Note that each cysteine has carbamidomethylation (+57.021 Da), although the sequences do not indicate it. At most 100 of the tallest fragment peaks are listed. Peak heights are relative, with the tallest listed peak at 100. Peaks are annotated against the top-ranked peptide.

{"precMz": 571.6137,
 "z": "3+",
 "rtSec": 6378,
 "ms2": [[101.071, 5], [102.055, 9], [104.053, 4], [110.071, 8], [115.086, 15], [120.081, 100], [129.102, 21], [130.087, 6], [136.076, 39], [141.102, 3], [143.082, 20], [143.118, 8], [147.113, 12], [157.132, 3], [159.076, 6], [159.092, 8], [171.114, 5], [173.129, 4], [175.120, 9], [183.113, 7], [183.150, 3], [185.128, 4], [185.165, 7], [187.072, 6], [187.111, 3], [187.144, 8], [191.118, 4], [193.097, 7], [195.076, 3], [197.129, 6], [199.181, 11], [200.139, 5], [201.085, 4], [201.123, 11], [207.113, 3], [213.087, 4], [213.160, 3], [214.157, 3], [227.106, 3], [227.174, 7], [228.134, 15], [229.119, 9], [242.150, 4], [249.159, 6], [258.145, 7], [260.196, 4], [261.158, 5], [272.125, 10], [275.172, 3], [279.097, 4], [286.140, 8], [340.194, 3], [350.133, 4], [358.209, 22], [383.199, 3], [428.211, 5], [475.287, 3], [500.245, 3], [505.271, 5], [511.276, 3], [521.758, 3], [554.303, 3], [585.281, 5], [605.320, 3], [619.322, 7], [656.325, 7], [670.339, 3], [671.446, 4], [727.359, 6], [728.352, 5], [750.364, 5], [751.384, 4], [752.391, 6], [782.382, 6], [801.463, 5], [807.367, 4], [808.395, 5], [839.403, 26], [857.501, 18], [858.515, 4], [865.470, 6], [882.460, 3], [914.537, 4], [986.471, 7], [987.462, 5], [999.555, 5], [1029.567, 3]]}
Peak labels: y1 = 147.113, y2 = 261.158, y3 = 358.209, y4 = 505.271, y5 = 619.322, y6 = 782.382, y7 = 839.403, y8 = 986.471, b2 = 143.082, b3 = 272.125, b5 = 428.211, b7 = 656.325, b8 = 727.359, y1-H2O = 129.102, y1-NH3 = 130.087, a2 = 115.086, internal GL-CO = 143.118, internal DA-CO = 159.076, internal GL = 171.114, internal DA = 187.072, internal EV-CO = 201.123, internal EV = 229.119, internal EVG = 286.140, imm E = 102.055, imm F = 120.081, imm Y = 136.076
Leading candidate: AAEVGLDAFGYNFPNK (prob. 0.99)
PTMs: none
Precursor error: -0.8 ppm
Explained intensity: 55%

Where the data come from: enzyme=trypsin. Tandem mass spectra were obtained on Orbitrap Exploris 480 by means of HCD fragmentation.